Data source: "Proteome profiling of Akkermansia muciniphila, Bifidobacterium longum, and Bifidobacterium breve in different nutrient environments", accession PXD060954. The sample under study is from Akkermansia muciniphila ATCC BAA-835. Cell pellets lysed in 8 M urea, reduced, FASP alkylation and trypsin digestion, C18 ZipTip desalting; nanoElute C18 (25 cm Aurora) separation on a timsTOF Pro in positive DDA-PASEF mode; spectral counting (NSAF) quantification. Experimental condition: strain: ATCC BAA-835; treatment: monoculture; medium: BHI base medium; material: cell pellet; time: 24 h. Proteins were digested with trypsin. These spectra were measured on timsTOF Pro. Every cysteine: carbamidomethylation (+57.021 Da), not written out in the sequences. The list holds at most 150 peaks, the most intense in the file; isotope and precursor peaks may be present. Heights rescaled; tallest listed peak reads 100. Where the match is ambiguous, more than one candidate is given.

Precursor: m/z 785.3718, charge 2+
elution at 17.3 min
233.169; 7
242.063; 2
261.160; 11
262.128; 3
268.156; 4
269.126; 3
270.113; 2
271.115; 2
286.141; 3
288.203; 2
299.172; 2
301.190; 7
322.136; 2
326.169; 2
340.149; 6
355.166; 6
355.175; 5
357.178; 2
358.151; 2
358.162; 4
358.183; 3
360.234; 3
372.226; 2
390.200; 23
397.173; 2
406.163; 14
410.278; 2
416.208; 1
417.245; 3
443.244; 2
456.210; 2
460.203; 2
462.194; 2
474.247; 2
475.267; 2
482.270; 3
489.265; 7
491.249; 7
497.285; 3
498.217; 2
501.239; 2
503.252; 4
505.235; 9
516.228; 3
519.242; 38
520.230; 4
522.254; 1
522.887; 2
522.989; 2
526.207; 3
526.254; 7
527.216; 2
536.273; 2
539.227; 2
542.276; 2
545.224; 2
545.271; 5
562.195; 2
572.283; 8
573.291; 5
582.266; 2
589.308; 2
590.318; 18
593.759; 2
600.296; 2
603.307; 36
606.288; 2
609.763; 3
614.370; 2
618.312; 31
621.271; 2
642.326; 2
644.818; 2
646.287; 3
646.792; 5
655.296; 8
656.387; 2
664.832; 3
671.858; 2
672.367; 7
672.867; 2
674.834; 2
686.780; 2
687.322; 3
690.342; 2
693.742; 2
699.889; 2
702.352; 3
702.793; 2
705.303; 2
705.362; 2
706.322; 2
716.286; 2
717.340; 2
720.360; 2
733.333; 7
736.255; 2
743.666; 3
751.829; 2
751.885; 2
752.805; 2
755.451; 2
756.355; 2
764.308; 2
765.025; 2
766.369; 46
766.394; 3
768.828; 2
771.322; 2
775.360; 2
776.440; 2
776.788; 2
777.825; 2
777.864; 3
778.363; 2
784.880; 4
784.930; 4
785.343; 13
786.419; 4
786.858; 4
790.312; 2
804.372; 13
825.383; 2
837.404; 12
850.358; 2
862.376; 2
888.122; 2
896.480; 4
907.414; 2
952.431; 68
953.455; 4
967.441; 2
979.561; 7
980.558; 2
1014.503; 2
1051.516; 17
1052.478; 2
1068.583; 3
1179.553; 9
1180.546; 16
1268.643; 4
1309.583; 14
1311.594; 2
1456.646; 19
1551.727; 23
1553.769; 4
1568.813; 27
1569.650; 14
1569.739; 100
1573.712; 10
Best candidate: LFEEVN[Deamidated]AYGEELR
ID confidence: confident
Other candidates: none
Chemical formula: C70H104N16O25
Theoretical neutral mass: 1568.7359 Da
Backbone bonds with an ion: 10 of 12
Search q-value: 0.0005
Source protein: YlbF family regulator (Amuc_1588, B2ULM1)
Location: 46-58
Taxon: Akkermansia muciniphila
Neutral mass: 1568.729 Da
Order not fixed by the main ion series: G9-E10, L12-R13
Peak assignments: b2 261.160; internal-VN[Deamidated]A 286.141; y2 288.203; internal-EEV-H2O 340.149; internal-EEV 358.162; b3 390.200; y3 417.245; a4 491.249; b4-H2O 501.239; b4 519.242; y9++ 526.254; y10-NH3++ 582.266; a5 590.318; b5-H2O 600.296; y5 603.307; b5 618.312; y11-H2O++ 646.287; y11-NH3++ 646.792; y11++ 655.296; b6 733.333; y6 766.369; b7 804.372; y7 837.404; y8 952.431; b8 967.441; y9 1051.516; y10 1180.546; y11 1309.583; y12 1456.646; parent 1569.739